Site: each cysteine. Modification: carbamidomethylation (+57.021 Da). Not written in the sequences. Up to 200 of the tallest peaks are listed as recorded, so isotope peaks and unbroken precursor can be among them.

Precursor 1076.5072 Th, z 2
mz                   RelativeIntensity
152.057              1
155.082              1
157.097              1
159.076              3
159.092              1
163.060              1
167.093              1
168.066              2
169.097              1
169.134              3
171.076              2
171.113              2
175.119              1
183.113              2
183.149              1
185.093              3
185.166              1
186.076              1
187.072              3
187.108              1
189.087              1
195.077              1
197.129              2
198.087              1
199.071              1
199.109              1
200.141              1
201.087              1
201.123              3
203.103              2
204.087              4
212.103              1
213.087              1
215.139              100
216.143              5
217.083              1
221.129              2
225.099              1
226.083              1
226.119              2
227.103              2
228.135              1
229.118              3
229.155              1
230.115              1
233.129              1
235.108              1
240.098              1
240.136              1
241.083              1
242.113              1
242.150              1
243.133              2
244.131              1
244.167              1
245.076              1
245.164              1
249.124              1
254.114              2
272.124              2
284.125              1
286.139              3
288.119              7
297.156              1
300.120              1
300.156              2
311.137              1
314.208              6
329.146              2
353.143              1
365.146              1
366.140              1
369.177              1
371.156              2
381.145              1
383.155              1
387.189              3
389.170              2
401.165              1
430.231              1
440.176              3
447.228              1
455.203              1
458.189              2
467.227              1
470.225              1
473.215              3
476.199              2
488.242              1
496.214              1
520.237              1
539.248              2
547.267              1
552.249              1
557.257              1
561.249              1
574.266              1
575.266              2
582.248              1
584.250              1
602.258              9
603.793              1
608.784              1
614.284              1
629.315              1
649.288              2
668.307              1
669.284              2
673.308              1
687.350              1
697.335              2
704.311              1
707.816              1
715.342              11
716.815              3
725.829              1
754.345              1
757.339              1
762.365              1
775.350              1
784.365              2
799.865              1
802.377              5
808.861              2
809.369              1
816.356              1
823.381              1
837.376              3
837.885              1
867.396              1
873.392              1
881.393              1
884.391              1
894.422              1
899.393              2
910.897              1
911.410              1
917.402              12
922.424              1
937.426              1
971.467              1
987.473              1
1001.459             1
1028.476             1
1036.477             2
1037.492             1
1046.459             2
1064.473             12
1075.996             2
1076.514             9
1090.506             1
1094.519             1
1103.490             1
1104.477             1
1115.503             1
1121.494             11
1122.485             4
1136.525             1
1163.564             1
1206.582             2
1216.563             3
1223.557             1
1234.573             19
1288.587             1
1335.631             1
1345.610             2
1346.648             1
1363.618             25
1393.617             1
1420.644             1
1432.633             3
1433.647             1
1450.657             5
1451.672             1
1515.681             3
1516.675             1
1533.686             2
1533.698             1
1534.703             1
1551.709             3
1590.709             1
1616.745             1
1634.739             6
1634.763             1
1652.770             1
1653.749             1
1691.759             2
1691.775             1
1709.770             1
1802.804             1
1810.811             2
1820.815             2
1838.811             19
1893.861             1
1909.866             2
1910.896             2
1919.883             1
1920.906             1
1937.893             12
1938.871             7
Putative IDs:
  TFSHELSDFGLESTTGEVPV, firm, 99%
Molecular formula: C95H142N22O35
Calculated mass: 2151.0008 Da
Precursor error: -0.4 ppm
Intensity explained: 74%
Cleavages seen: 15 of 19
Protein match: Protein disulfide-isomerase A3 (Pdia3, P27773)
Organism: Mus musculus
Neutral mass: 2151.000 Da
Cleavage: one end was not made by the enzyme
Order taken from the database: T1-F2, S3-H4, T15-G16, P19-V20
Fragment ions:
* 159.076 = internal TG
* 171.076 = internal ST-H2O
* 171.113 = internal GL
* 183.113 = internal LS-H2O
* 185.093 = internal TT-H2O
* 187.072 = internal GE
* 189.087 = internal ST
* 197.129 = y_2-H2O
* 199.071 = internal ES-H2O
* 201.123 = internal LS
* 203.103 = internal TT
* 215.139 = y_2
* 216.143 = y_2 isotope
* 217.083 = internal ES
* 221.129 = a_2
* 225.099 = internal SH
* 229.118 = internal EV
* 235.108 = internal FS
* 243.133 = internal EL
* 249.124 = b_2
* 286.139 = internal GEV
* 288.119 = internal TGE
* 300.156 = internal GLE
* 314.208 = y_3
* 387.189 = internal GLES
* 389.170 = internal TTGE
* 447.228 = internal FGLE
* 455.203 = b_4-H2O
* 467.227 = internal SHEL
* 473.215 = b_4
* 552.249 = b_10-H2O++
* 561.249 = b_10++
* 574.266 = a_5
* 584.250 = b_5-H2O
* 602.258 = b_5
* 608.784 = b_11-H2O++
* 673.308 = b_12-H2O++
* 687.350 = a_6
* 697.335 = b_6-H2O
* 715.342 = b_6
* 725.829 = b_13++
* 784.365 = b_7-H2O
* 802.377 = b_7
* 899.393 = b_8-H2O
* 910.897 = b_17-H2O++
* 917.402 = b_8
* 1036.477 = a_9
* 1046.459 = b_9-H2O
* 1064.473 = b_9
* 1076.514 = p++
* 1103.490 = b_10-H2O
* 1121.494 = b_10
* 1206.582 = a_11
* 1216.563 = b_11-H2O
* 1234.573 = b_11
* 1335.631 = a_12
* 1345.610 = b_12-H2O
* 1363.618 = b_12
* 1432.633 = b_13-H2O
* 1433.647 = b_13-H2O isotope
* 1450.657 = b_13
* 1451.672 = b_13 isotope
* 1533.686 = b_14-H2O
* 1534.703 = b_14-H2O isotope
* 1551.709 = b_14
* 1634.739 = b_15-H2O
* 1691.759 = b_16-H2O
* 1709.770 = b_16
* 1810.811 = a_17
* 1820.815 = b_17-H2O
* 1838.811 = b_17
* 1919.883 = b_18-H2O
* 1937.893 = b_18

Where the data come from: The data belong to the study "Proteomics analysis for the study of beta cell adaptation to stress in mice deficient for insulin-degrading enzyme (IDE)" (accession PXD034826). Taxonomy: Mus musculus. Sample details: strain: NOD; material: pancreatic islets. The protease used was trypsin. Instrument for these spectra: timsTOF. Peaks come from MaxQuant's processed lists, in which most multiply charged fragments are given as 1+.